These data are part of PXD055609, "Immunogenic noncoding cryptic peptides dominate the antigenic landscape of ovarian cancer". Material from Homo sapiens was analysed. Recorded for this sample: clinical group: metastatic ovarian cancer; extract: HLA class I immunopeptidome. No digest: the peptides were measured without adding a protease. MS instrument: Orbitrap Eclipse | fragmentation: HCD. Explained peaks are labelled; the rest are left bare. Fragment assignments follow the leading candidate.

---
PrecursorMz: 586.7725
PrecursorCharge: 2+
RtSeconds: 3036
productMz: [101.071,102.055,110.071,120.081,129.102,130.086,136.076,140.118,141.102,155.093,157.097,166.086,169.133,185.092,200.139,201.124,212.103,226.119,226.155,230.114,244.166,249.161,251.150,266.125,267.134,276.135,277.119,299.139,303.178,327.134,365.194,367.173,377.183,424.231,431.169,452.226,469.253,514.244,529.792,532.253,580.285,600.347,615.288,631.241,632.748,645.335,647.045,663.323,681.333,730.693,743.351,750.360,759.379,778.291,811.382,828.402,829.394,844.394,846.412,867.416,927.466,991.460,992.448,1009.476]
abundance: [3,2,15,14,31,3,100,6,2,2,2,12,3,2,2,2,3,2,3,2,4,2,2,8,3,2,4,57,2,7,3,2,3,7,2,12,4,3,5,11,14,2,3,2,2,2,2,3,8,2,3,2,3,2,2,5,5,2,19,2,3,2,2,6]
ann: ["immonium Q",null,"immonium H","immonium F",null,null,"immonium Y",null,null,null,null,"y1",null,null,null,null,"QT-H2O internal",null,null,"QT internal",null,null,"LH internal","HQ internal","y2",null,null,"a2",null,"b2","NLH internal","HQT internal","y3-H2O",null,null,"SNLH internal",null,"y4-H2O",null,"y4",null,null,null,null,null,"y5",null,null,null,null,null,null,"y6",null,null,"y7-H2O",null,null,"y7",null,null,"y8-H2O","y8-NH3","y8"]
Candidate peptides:
  YYSNLHQTF (0.99)
Modifications: none | Elemental formula: C55H73N13O16 | Monoisotopic mass: 1171.5298 Da | Precursor mass error: +0.5 ppm | Matched intensity: 66% | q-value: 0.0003 | Measured neutral mass: 1171.530 Da | Stretches of unproven order: H6-Q7